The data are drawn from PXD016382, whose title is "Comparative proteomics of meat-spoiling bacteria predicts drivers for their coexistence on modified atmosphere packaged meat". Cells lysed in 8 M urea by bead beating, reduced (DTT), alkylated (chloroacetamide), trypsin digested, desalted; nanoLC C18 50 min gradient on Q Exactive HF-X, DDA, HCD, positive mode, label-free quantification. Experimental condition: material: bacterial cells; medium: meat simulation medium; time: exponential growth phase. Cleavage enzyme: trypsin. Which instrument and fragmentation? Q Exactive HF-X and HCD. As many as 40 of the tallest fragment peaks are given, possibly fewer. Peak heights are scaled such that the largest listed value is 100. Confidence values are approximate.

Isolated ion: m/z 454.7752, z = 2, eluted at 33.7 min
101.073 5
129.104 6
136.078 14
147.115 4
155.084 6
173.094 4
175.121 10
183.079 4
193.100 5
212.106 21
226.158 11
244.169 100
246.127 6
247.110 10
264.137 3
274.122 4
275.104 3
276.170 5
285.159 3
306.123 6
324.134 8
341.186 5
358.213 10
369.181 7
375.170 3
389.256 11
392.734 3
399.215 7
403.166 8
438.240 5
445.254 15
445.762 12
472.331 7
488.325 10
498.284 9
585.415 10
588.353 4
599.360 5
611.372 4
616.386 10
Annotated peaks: 147.115 (y1+) | 244.169 (y2+) | 276.170 (b2+) | 389.256 (b3+) | 129.104 (y1-H2O+) | 445.762 (p-H2O++)
Possible peptides:
1. KFLFEPK [80%]